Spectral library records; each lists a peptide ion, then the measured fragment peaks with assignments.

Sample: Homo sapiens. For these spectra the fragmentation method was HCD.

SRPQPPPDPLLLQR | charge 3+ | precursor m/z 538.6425
469.250;999 b4+
739.481;775 y6+
529.344;521 y4+
875.435;360 b8+
283.655;264 b5++
951.561;216 y8+
642.427;213 y5+
407.191;210 internal PPPD
416.260;204 y3+
332.182;147 b6++
183.149;145 internal PL-CO
310.139;142 internal PPD
441.255;137 a4+
370.245;135 y6++
524.808;124 y9++
211.144;120 internal PL
227.114;111 b2-NH3+
175.119;103 y1+
1048.608;91 y9+
854.509;87 y7+
261.145;81
244.140;79 b2+
566.307;69 b5+
226.615;65 b4-NH3++
1049.624;62
235.129;62 b4++
226.118;58 internal PQ
358.220;53
803.457;50
195.112;48 internal PP
777.439;45
722.459;44 y6-NH3+
286.151;44 y2-NH3+
399.235;43 y3-NH3+
303.177;43 y2+
341.193;40 b3+
324.227;40 internal PLL
486.749;37 b9++
453.596;36
221.132;35
1549.688;33
318.185;28
501.198;27
233.690;27
269.658;26
167.118;26 internal PP-CO
942.505;26
213.086;26 internal PD
275.142;26 b5-NH3++
451.933;26
478.174;26
304.478;26
1423.395;26
392.505;25
818.341;25
198.604;25
578.720;24
116.495;24
481.532;24
495.384;24
161.441;24
557.654;24
178.858;24
1279.225;24
Estimated confidence: 99%

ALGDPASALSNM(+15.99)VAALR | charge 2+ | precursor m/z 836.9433
877.456;999 y8+
658.854;927 y13++
990.537;921 y9+
1148.596;788 y11+
1317.721;733
1316.699;712 y13+
120.081;706
185.129;678 b2+
1252.693;665 y13-CH4SO+
157.134;616 a2+
136.076;615
1059.574;593
175.119;538 y1+
357.177;475 b4+
1062.570;475 y10+ isotope
813.462;468 y8-CH4SO+
1084.604;445 y11-CH4SO+
926.539;422 y9-CH4SO+
1061.568;417 y10+
169.098;399 internal PA
878.448;360
1219.655;356 y12+
201.123;343 internal LS
997.575;330 y10-CH4SO+
603.609;323
366.546;303
790.426;222 y7+
728.393;217
129.103;213
478.743;203
1154.566;199
327.165;188 internal PASA
1247.575;187
173.129;185 internal LS-CO
1193.623;184
627.355;175
256.130;173 internal PAS
879.475;173
359.240;171 y3+
1156.656;167
130.087;166
1192.634;164
1318.698;163
726.422;159 y7-CH4SO+
235.119;158
728.279;155
666.586;152
1489.795;152
311.136;150
781.842;149
1117.626;148
1019.516;146
831.430;146
288.201;145 y2+
446.272;145
667.054;140
996.998;140
309.155;139
650.346;137 y13-NH3++
339.167;135 b4-H2O+
430.282;134 y4+
751.334;132
147.113;132
440.258;128
Estimated confidence: 99%